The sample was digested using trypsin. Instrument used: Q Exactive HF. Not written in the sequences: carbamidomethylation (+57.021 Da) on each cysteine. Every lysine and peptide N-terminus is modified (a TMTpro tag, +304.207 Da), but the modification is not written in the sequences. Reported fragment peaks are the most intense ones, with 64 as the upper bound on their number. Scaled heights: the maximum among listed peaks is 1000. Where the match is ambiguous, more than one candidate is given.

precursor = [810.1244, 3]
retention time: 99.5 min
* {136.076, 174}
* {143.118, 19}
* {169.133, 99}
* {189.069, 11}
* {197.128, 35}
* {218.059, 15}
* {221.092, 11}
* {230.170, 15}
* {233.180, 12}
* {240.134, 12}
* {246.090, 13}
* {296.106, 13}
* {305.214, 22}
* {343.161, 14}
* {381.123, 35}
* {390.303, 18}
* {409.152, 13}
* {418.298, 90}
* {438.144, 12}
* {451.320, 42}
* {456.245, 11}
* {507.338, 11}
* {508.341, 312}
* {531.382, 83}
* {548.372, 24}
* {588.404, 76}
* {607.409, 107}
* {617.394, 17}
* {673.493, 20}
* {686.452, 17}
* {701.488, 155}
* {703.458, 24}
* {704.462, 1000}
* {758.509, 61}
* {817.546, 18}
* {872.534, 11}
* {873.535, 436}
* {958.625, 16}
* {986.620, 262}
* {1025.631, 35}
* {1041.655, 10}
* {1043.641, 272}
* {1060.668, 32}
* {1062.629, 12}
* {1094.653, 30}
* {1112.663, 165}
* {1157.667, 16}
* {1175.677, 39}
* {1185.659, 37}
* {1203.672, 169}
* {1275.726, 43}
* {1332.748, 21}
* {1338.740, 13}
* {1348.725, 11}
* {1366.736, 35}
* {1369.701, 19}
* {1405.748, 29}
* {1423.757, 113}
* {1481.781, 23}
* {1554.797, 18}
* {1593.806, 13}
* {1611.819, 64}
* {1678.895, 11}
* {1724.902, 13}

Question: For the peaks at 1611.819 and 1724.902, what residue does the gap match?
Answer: The peaks are 113.083 apart, matching leucine or isoleucine (L/I) with residue mass 113.084.

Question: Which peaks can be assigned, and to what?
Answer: immonium Y (136.076); int PV-CO (169.133); int GM (189.069); int PV (197.128); int GC (218.059); int YG (221.092); int GMG (246.090); tag ion (305.214); int GLGD (343.161); int GCY (381.123); a1 (390.303); int YGMG (409.152); b1 (418.298); int GCYG (438.144); y1 (451.320); y2 (508.341); b2 (531.382); b3 (588.404); y3 (607.409); a4 (673.493); y4-H2O (686.452); b4 (701.488); y4 (704.462); b5 (758.509); y5 (817.546); b6 (873.535); a7 (958.625); b7 (986.620); b8-H2O (1025.631); b8 (1043.641); y8 (1062.629); a9 (1175.677); b9-H2O (1185.659); b9 (1203.672); a10 (1338.740); b10-H2O (1348.725); b10 (1366.736); b11-H2O (1405.748); b11 (1423.757); b12 (1554.797); b13-H2O (1593.806); b13 (1611.819); b14 (1724.902)

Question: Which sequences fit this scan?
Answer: ILGLGDLGCYGMGIPVGK 99%

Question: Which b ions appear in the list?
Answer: b1, b2, b3, b4, b5, b6, b7, b8, b9, b10, b11, b12, b13 and b14.